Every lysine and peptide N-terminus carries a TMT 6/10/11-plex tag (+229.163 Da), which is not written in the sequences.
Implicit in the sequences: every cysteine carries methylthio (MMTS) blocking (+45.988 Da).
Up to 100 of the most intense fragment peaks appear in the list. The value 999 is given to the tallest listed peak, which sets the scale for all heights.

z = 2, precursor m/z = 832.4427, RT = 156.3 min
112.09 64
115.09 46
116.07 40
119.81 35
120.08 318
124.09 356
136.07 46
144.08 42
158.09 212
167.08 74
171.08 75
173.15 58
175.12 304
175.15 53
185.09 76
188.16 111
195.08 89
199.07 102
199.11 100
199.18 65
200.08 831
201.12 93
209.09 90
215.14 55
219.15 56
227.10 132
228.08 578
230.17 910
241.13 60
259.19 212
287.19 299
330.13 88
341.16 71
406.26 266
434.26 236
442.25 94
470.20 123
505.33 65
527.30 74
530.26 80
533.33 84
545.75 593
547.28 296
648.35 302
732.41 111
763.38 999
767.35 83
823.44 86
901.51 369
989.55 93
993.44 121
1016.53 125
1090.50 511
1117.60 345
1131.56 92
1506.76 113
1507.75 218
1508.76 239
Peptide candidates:
* GFVDDIIQPSSTR, 0.99
Modifications: only the fixed ones
Formula: C70[13C]4H119N18[15N]O24
Monoisotopic mass: 1662.8780 Da
Mass error: -4.3 ppm
Bond coverage: 8 of 12
Neutral mass: 1662.871 Da
Stretches of unproven order: P9-T12
Matched peaks:
* 763.38 = b5
* 230.17 = intact tag
* 901.51 = y8
* 1117.60 = b8
* 120.08 = imm. F
* 175.12 = y1
* 648.35 = b4
* 287.19 = b1
* 547.28 = y5
* 406.26 = a2
* 434.26 = b2
* 259.19 = a1
* 158.09 = y1-NH3
* 1016.53 = y9
* 989.55 = b7
* 1131.56 = y10
* 330.13 = int VDD
* 823.44 = p-H2O^2
* 533.33 = b3
* 530.26 = y5-NH3
* 185.09 = int PS
* 167.08 = int PS-H2O
* 505.33 = a3
* 112.09 = imm. R-NH3

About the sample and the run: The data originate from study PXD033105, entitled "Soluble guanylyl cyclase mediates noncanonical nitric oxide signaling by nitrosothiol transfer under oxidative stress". The study covers Mus musculus and Rattus norvegicus. The protein sample was treated with trypsin for digestion. Note that the instrument was Q Exactive HF.